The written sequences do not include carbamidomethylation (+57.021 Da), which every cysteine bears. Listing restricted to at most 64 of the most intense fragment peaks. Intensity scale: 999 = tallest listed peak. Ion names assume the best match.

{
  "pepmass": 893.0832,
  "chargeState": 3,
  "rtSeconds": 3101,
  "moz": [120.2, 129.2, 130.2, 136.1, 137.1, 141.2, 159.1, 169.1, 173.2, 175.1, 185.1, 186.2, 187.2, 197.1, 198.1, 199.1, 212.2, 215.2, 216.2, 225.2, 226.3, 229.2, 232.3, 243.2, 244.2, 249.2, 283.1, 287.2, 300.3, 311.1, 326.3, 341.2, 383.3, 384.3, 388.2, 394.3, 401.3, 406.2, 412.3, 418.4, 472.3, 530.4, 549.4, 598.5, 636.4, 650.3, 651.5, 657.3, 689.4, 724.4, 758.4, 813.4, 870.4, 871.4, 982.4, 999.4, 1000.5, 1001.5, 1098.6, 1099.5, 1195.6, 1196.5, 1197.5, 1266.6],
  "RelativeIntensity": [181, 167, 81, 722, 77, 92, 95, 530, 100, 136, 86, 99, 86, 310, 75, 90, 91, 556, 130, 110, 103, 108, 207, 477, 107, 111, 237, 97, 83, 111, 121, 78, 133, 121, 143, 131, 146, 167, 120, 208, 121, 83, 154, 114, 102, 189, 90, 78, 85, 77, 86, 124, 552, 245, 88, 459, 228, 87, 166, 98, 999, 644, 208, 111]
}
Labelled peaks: y1 +R = 175.1 | y2 +G = 232.3 | y3 +W = 418.4 | y4 +M = 549.4 | y5 +T = 650.3 | y6 +Y = 813.4 | y7 +G = 870.4 | y8 +E = 999.4 | y9 +V = 1098.6 | y10 +P = 1195.6 | y10++ = 598.5 | y11 +A = 1266.6 | b2 +EI = 243.2 | b3 +Y = 406.2 | y3-NH3 = 401.3 | y8-NH3 = 982.4 | b2-H2O = 225.2 | b3-H2O = 388.2 | b5-H2O = 636.4 | a2 = 215.2 | imm. F = 120.2 | imm. Y = 136.1 | imm. W = 159.1 | y5 iso1 = 651.5 | y7 iso1 = 871.4 | y8 iso1 = 1000.5 | y9 iso1 = 1099.5 | y10 iso1 = 1196.5
ID: EIYFTATGQATNNAPVEGYTMWGR - high
Chemical formula: C119H173N31O38S | Bonds covered: 13 of 23

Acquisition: Sample: Flavobacterium sp. 316. Proteins were subjected to digestion with trypsin. MS instrument: Orbitrap Fusion ETD. MS2 resolution: low (0.5 m/z tolerance).